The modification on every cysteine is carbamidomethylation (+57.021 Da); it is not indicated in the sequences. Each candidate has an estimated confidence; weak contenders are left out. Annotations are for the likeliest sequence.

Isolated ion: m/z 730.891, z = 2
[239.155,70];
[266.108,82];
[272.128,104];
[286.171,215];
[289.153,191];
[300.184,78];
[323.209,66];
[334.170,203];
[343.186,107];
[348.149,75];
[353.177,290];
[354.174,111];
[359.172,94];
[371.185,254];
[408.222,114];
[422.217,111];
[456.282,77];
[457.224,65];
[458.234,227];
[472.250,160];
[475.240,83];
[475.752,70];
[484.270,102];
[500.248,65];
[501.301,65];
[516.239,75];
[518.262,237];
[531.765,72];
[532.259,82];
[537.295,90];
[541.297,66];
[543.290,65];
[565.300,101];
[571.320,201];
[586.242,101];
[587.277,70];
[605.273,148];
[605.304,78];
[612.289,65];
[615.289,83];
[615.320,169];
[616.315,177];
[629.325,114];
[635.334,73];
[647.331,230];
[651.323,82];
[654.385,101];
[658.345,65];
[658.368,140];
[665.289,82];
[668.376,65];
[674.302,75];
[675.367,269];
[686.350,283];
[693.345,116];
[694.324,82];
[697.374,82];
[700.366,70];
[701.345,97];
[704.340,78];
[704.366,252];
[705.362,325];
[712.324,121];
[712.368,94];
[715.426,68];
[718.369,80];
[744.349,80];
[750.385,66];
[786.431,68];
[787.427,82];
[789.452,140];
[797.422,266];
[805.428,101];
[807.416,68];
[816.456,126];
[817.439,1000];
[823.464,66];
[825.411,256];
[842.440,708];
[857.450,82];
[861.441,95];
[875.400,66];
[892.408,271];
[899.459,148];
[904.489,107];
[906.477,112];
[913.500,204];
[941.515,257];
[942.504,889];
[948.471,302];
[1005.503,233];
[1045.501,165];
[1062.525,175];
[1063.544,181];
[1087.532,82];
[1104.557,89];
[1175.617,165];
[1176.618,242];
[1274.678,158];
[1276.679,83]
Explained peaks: 286.171: y3 +VPA; 334.170: b3 +AVY; 518.262: b5 +PS; 605.304: b6 +S; 704.366: b7 +V; 817.439: b8 +L; 948.471: b9 +M; 1062.525: b10 +N; 1175.617: b11 +I; 1274.678: b12 +V; 500.248: b5-18; 587.277: b6-18; 686.350: b7-18; 1045.501: b10-17; 789.452: a8; 359.172: internal-LMN
First choice: AVYPSSVLMNIVPA
Match confidence: confident
Other possibilities: nothing close
Elemental formula: C67H109N15O19S
Theoretical neutral mass: 1459.7745 Da
Backbone bonds with an ion: 9 of 13
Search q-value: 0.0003
Residues the ladder does not order: A1-Y3, P4-S5, P13-A14

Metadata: The proteins were cleaved with trypsin.